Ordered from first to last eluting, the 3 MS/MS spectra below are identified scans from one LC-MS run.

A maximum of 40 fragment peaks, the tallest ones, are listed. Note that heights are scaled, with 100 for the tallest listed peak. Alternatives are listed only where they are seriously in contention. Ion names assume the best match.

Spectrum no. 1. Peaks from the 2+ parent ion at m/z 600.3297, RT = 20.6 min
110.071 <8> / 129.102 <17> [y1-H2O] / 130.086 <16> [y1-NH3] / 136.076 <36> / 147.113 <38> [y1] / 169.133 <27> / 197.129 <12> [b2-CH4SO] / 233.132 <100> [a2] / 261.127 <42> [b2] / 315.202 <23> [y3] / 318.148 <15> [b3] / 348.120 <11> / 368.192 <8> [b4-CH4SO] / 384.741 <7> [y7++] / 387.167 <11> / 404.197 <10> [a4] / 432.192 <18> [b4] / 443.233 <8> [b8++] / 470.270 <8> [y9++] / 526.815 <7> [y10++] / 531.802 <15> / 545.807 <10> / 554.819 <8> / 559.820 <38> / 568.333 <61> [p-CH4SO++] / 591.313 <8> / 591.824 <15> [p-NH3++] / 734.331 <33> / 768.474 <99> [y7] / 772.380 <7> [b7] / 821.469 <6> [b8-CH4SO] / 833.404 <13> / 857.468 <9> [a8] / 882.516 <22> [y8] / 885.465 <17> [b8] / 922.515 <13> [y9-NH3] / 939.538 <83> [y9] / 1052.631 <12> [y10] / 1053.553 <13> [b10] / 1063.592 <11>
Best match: M[Oxidation]LGNPSRLPAK [confident, 99%]
PTMs: oxidation on M1
From protein: Peptidyl-prolyl cis-trans isomerase FKBP8 (FKBP8, Q14318)
Location: 367-377

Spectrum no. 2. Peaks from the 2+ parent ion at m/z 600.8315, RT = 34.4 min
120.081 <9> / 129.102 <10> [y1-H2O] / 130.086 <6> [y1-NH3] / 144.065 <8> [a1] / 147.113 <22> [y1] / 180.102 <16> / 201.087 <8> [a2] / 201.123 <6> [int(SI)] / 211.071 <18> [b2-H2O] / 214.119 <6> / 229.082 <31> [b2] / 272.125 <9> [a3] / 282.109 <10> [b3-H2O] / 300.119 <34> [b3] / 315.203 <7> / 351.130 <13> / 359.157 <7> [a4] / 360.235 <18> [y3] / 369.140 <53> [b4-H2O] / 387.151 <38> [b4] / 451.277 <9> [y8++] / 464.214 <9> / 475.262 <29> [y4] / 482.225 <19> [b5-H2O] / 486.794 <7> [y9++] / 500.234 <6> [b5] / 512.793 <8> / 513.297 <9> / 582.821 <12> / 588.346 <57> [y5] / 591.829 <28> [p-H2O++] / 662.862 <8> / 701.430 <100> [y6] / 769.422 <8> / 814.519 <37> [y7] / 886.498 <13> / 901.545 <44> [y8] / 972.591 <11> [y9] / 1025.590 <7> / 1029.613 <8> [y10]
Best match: [Acetyl]-EGASILLDGRK [confident, 99%]
PTMs: acetylation on the N-terminus
From protein: Methylmalonate-semialdehyde/malonate-semialdehyde dehydrogenase [acylating], mitochondrial (ALDH6A1, Q02252)
Location: 377-387

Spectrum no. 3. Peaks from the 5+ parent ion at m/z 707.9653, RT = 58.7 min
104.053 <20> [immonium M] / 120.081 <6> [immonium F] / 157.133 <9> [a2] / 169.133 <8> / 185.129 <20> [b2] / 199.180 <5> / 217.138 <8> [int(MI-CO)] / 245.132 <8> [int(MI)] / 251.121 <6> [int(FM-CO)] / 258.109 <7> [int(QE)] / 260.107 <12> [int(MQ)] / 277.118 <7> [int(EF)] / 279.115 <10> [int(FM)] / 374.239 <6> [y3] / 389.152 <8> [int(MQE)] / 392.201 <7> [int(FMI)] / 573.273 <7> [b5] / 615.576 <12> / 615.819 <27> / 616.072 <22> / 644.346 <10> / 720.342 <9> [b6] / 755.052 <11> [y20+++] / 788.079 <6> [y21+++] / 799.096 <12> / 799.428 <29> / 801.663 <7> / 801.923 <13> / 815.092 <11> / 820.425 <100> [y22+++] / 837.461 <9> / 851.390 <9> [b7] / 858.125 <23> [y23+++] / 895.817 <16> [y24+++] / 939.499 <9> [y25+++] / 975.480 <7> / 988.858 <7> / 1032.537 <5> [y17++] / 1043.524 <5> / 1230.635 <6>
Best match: LAMQEFMILPVGAANFREAM[Oxidation]RIGAEVYHNLK [fairly confident, 85%]
PTMs: oxidation on M20
From protein: Alpha-enolase (ENO1, P06733)
Location: 163-193

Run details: The sample was sourced from Homo sapiens. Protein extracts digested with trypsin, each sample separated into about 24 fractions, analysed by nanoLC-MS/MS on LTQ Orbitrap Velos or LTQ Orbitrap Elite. Digestion was done with trypsin. Precursor fragmentation: HCD.